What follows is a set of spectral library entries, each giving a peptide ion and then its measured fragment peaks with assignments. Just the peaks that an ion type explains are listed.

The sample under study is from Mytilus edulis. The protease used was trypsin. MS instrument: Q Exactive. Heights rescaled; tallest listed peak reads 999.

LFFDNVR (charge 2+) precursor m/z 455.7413
moz=72.081, relInt=183, annotation=Imm-V / moz=86.096, relInt=999, annotation=Imm-L/I / moz=120.080, relInt=853, annotation=Imm-F / moz=175.118, relInt=119, annotation=y1 / moz=233.164, relInt=382, annotation=a2
moz=257.160, relInt=34, annotation=y2-17 / moz=261.158, relInt=54, annotation=b2 / moz=377.143, relInt=49, annotation=int FDN / moz=388.229, relInt=212, annotation=y3 / moz=503.253, relInt=145, annotation=y4
moz=650.322, relInt=610, annotation=y5 / moz=797.388, relInt=146, annotation=y6
Posterior probability: 0.98

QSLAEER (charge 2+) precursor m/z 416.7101
moz=84.045, relInt=348, annotation=Imm-E-18 / moz=86.097, relInt=999, annotation=Imm-L/I / moz=101.071, relInt=121, annotation=a1 / moz=102.055, relInt=135, annotation=Imm-E / moz=175.118, relInt=390, annotation=y1
moz=188.102, relInt=374, annotation=a2 / moz=198.087, relInt=147, annotation=b2-18 / moz=216.098, relInt=230, annotation=b2 / moz=304.161, relInt=412, annotation=y2 / moz=433.203, relInt=169, annotation=y3
moz=504.240, relInt=929, annotation=y4 / moz=617.324, relInt=583, annotation=y5
Posterior probability: 0.99

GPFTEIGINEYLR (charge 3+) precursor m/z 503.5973
moz=120.081, relInt=388, annotation=Imm-F / moz=127.086, relInt=201, annotation=a2 / moz=136.075, relInt=247, annotation=Imm-Y / moz=155.081, relInt=202, annotation=b2 / moz=158.092, relInt=65, annotation=y1-17
moz=175.118, relInt=494, annotation=y1 / moz=216.097, relInt=79, annotation=int NE-28 / moz=244.092, relInt=162, annotation=int NE / moz=271.177, relInt=108, annotation=y2-17 / moz=288.202, relInt=278, annotation=y2
moz=302.150, relInt=95, annotation=b3 / moz=328.164, relInt=177, annotation=int PFT-18 / moz=346.175, relInt=67, annotation=int PFT / moz=385.185, relInt=109, annotation=b4-18 / moz=407.155, relInt=90, annotation=int NEY
moz=434.237, relInt=70, annotation=y3-17 / moz=451.266, relInt=438, annotation=y3 / moz=514.230, relInt=120, annotation=b5-18 / moz=532.239, relInt=122, annotation=b5 / moz=580.306, relInt=333, annotation=y4
moz=627.313, relInt=62, annotation=b6-18 / moz=677.325, relInt=348, annotation=y5-17 / moz=684.336, relInt=151, annotation=b7-18 / moz=694.349, relInt=999, annotation=y5 / moz=702.342, relInt=78, annotation=b7
moz=807.429, relInt=64, annotation=y6 / moz=847.423, relInt=124, annotation=y7-17 / moz=864.461, relInt=163, annotation=y7
Posterior probability: 0.99

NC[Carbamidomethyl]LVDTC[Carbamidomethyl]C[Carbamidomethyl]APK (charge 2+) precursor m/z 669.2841
moz=129.102, relInt=326, annotation=y1-18 / moz=130.086, relInt=81, annotation=y1-17 / moz=133.042, relInt=194, annotation=Imm-C(cam) / moz=147.112, relInt=191, annotation=y1 / moz=226.154, relInt=108, annotation=y2-18
moz=244.165, relInt=442, annotation=y2 / moz=246.126, relInt=214, annotation=int C[Carbamidomethyl]L-28 / moz=247.085, relInt=146, annotation=a2 / moz=258.053, relInt=208, annotation=b2-17 / moz=262.084, relInt=83, annotation=int TC[Carbamidomethyl]
moz=274.120, relInt=73, annotation=int C[Carbamidomethyl]L / moz=275.080, relInt=999, annotation=b2 / moz=315.201, relInt=161, annotation=y3 / moz=388.163, relInt=544, annotation=b3 / moz=392.105, relInt=102, annotation=int C[Carbamidomethyl]C[Carbamidomethyl]A
moz=475.234, relInt=141, annotation=y4 / moz=635.266, relInt=163, annotation=y5 / moz=736.308, relInt=432, annotation=y6 / moz=833.323, relInt=86, annotation=y7-18 / moz=851.335, relInt=823, annotation=y7
moz=950.402, relInt=816, annotation=y8 / moz=1063.489, relInt=461, annotation=y9
Posterior probability: 0.99

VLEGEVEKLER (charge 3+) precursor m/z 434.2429
moz=102.055, relInt=413, annotation=Imm-E / moz=175.118, relInt=875, annotation=y1 / moz=185.164, relInt=999, annotation=a2 / moz=213.159, relInt=259, annotation=b2 / moz=417.243, relInt=346, annotation=y3
moz=480.261, relInt=325, annotation=y8^2+ / moz=535.776, relInt=630, annotation=y9-18^2+ / moz=544.783, relInt=464, annotation=y9^2+ / moz=545.346, relInt=537, annotation=y4 / moz=674.379, relInt=904, annotation=y5
moz=773.450, relInt=693, annotation=y6 / moz=959.504, relInt=571, annotation=y8
Posterior probability: 0.99